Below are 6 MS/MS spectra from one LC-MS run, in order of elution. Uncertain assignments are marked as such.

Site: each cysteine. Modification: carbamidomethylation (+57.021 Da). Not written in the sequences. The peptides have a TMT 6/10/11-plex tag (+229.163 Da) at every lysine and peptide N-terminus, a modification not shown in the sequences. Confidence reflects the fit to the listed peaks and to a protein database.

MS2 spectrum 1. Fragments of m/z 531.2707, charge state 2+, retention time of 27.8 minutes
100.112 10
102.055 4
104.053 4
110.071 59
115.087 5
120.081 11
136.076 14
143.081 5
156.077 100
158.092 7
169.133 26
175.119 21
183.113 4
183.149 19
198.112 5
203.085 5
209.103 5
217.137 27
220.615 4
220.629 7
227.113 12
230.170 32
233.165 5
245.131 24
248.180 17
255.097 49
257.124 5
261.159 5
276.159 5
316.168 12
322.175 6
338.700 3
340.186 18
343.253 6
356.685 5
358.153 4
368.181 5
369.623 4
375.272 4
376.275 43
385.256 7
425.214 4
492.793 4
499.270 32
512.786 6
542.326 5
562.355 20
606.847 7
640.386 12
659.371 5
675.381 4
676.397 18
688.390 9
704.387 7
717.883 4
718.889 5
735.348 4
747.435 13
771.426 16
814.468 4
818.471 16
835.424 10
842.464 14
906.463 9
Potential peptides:
#1 LM[+15.9949]VDMAH 95%
Modifications: oxidation on M2 | Elemental formula: C42[13C]4H77N10[15N]O13S2 | Protein match: Serine hydroxymethyltransferase (glyA, A0ABX6NE86) | Cleavage: one end was not made by the enzyme
Labelled peaks:
  104.053 immonium M
  110.071 immonium H
  156.077 y1
  209.103 y2-H2O
  227.113 y2
  230.170 tag ion
  343.253 b1
  358.153 y3
  499.270 precursor-CH4SO^2
  640.386 b4-CH4SO
  704.387 b4
  771.426 b5-CH4SO
  835.424 b5
  842.464 b6-CH4SO
  906.463 b6

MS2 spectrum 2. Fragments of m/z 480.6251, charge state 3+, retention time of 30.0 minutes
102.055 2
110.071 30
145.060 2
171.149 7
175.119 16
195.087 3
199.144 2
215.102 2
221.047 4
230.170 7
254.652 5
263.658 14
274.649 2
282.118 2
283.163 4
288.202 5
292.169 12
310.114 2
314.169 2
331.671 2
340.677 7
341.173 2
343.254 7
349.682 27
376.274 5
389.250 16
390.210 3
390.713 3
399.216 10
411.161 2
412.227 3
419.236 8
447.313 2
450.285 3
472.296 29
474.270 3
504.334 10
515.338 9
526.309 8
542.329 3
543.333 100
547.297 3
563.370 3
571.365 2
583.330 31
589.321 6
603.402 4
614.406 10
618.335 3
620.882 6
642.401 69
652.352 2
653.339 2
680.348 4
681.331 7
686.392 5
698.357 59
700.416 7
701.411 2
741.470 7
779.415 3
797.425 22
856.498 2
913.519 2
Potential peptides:
#1 LEAVVN[+0.9840]GHTLR isolated at M+1 90%
Modifications: deamidation on N6 | Elemental formula: C60[13C]4H108N17[15N]O19 | Protein match: Osmotically inducible protein OsmC (DQK91_04520, A0A6P1ZK12)
Labelled peaks:
  102.055 immonium E
  110.071 immonium H
  171.149 int. VV-CO
  175.119 y1
  195.087 int. GH
  199.144 int. VV
  215.102 int. VN[+0.9840]
  230.170 tag ion
  254.652 y4-H2O^2
  263.658 y4^2
  283.163 y5-H2O^2
  288.202 y2
  292.169 y5^2
  310.114 int. N[+0.9840]GH
  314.169 int. VVN[+0.9840]
  340.677 y6-H2O^2
  343.254 b1
  349.682 y6^2
  389.250 y3
  390.210 y7-H2O^2
  390.713 y7-H2O^2 M+1
  399.216 y7^2
  411.161 int. N[+0.9840]GHT
  472.296 b2
  474.270 precursor-H2O^3
  515.338 a3
  526.309 y4
  543.333 b3
  583.330 y5
  614.406 a4
  642.401 b4
  680.348 y6-H2O
  681.331 y6-NH3
  698.357 y6
  741.470 b5
  779.415 y7-H2O
  797.425 y7
  856.498 b6
  913.519 b7

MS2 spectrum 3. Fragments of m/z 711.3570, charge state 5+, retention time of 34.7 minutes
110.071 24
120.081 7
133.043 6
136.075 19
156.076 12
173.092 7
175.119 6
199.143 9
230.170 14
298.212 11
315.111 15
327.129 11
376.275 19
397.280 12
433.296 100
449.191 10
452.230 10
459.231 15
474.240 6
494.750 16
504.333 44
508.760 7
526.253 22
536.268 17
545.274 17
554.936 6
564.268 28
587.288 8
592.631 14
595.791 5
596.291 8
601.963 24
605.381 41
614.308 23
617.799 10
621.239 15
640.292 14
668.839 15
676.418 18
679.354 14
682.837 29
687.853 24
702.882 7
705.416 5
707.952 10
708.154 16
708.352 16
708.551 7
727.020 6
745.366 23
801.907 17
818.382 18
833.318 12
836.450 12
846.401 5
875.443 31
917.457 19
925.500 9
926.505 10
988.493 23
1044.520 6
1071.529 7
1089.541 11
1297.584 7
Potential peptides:
#1 RLCENNPNHPNNIFIDAIKPDGDNCR isolated at M+1 45%
#2 RLCENNPNHPN[+0.9840]NIFIDAIKPDGDNCR 25%
#3 RLCENNPNHPNN[+0.9840]IFIDAIKPDGDNCR 20%
Protein match: Adenylate kinase (adk, A0A6P1ZIH6)
Labelled peaks for the first candidate:
  110.071 immonium H
  120.081 immonium F
  133.043 immonium C(cam)
  175.119 y1
  230.170 tag ion
  449.191 y3
  508.760 b6^2
  595.791 y8^2
  596.291 y8^2 M+1
  614.308 b8^2
  621.239 y5
  682.837 b9^2
  687.853 y10^2
  745.366 y11^2
  801.907 y12^2
  833.318 y7
  875.443 y13^2
  1089.541 b16^2

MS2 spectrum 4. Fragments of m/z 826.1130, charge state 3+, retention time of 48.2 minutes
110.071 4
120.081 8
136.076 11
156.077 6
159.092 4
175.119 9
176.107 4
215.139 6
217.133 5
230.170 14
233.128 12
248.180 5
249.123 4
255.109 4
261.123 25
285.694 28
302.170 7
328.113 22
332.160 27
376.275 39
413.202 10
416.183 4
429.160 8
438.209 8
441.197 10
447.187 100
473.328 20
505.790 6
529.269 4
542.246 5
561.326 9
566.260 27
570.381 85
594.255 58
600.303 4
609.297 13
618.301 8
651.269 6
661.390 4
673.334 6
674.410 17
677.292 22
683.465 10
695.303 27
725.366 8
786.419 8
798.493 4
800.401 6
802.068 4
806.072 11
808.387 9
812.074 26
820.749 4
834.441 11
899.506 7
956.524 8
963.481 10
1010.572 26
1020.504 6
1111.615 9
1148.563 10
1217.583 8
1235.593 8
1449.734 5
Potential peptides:
#1 MSILCEGQSITP[+15.9949]DDLPPK isolated at M+1 70%
Labelled peaks:
  230.170 tag ion
  285.694 y3^2
  302.170 int. SIT
  376.275 y1
  441.197 int. DDLP
  473.328 y2
  561.326 b3
  570.381 y3
  674.410 b4
  683.465 y4
  798.493 y5
  834.441 b5
  963.481 b6
  1020.504 b7
  1148.563 b8
  1217.583 b9-H2O
  1235.593 b9
  1449.734 b11

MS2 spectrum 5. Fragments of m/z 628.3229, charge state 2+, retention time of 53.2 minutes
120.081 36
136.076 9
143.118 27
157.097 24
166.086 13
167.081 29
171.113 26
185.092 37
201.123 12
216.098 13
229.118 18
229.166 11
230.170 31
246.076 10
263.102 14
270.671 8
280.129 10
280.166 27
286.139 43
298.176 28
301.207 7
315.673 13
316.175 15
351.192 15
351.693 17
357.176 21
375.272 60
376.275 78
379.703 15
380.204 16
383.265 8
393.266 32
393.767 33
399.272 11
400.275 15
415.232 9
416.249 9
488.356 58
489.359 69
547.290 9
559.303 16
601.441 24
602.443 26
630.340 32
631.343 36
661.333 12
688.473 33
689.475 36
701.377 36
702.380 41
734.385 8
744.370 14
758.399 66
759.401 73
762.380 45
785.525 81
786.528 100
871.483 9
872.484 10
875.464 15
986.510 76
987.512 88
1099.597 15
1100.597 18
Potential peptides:
#1 WMGGTLTNF 90%
Modifications: only the fixed ones | Elemental formula: C55[13C]4H87N12[15N]O15S | Protein match: Small ribosomal subunit protein uS2 (rpsB, A0A6P1ZKW0) | Cleavage: one end was not made by the enzyme
Labelled peaks:
  120.081 immonium F
  166.086 y1
  230.170 tag ion
  263.102 y2-NH3
  280.129 y2
  416.249 b1
  547.290 b2
  661.333 b4
  734.385 a5
  744.370 b5-H2O
  762.380 b5
  875.464 b6

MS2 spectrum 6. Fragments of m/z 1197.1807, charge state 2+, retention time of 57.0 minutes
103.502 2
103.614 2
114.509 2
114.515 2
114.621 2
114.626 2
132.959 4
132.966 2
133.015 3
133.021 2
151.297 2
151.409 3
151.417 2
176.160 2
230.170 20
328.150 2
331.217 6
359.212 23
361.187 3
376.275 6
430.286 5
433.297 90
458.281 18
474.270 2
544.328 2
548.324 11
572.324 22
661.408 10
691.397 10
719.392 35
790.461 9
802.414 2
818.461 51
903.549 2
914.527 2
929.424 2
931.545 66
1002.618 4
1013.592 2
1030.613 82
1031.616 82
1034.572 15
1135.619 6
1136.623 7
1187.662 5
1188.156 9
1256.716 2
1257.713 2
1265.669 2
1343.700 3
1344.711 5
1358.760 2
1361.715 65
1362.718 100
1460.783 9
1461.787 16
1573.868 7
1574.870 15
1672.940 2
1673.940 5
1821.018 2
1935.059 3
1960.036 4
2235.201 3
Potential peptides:
#1 EVNFVLVPETPFELDGK isolated at M+2 90%
Modifications: only the fixed ones | Elemental formula: C106[13C]8H177N21[15N]2O32 | Protein match: ATP-dependent 6-phosphofructokinase (DQK91_12980, A0A6P1ZFX2)
Labelled peaks:
  230.170 tag ion
  328.150 int. PET
  331.217 a1
  359.212 b1
  361.187 int. VNF
  376.275 y1
  430.286 a2
  433.297 y2
  458.281 b2
  474.270 int. NFVL
  544.328 a3
  548.324 y3
  572.324 b3
  661.408 y4
  691.397 a4
  719.392 b4
  790.461 a5
  818.461 b5
  903.549 a6
  931.545 b6
  1002.618 a7
  1013.592 b7-NH3
  1030.613 b7
  1031.616 b7 M+1
  1034.572 y7
  1135.619 y8
  1136.623 y8 M+1
  1256.716 b9
  1257.713 b9 M+1
  1343.700 y10-H2O
  1344.711 y10-H2O M+1
  1361.715 y10
  1362.718 y10 M+1
  1460.783 y11
  1461.787 y11 M+1
  1573.868 y12
  1574.870 y12 M+1
  1672.940 y13
  1673.940 y13 M+1

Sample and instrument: Organism: Oceanidesulfovibrio marinus. Recorded for this sample: run type: fraction series; strain: CS1; material: cells. Proteolysis was carried out with trypsin. Which instrument and fragmentation? Q Exactive Plus and HCD.